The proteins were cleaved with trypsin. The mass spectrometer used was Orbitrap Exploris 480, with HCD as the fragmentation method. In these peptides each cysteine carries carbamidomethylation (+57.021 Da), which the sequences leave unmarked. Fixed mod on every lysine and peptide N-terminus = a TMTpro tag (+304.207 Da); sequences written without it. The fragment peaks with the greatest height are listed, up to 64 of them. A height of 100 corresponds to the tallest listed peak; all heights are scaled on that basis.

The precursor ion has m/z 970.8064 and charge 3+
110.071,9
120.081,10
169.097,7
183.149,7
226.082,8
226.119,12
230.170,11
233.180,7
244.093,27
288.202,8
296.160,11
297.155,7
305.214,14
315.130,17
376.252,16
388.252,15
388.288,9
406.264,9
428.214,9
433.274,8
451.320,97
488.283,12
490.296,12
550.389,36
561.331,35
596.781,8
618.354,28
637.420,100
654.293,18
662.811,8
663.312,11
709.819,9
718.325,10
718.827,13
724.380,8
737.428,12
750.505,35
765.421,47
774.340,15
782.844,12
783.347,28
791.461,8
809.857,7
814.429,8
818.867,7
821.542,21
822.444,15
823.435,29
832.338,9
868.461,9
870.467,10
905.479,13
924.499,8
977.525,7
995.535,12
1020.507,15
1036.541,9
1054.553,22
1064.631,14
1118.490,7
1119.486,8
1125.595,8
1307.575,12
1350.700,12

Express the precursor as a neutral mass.
Result 2909.397 Da; calc: (m/z − 1.00728) × 3.

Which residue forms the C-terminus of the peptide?
K, that is, lysine.

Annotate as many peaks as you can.
451.320 (y1 +K); 550.389 (y2 +V); 637.420 (y3 +S); 750.505 (y4 +I); 821.542 (y5 +A); 1064.631 (y7 +NE); 868.461 (y13++); 376.252 (b1 +A); 433.274 (b2 +G); 490.296 (b3 +G); 561.331 (b4 +A); 618.354 (b5 +G); 765.421 (b6 +F); 822.444 (b7 +G); 1118.490 (b9 +T(+79.97)D); 905.479 (b8-H3PO4); 1020.507 (b9-H3PO4); 1307.575 (b12-H3PO4); 737.428 (a6); 244.093 (internal DQ); 315.130 (internal NEA); 428.214 (internal EAIN); 120.081 (immonium F); 305.214 (whole tag); 1119.486 (b9 isotope)

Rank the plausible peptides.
{"AGGAGFGT(+79.97)DGDDQEAINEAISVK": 0.99}

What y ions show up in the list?
y1, y2, y3, y4, y5, y7 and y13.

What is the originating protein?
NAD-dependent protein deacetylase sirtuin-1 (SIRT1, Q96EB6), residues 712 to 734.

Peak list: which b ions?
b1, b2, b3, b4, b5, b6, b7 and b9.

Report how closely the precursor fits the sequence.
Calculated m/z 970.8053 implies an error of +1.1 ppm.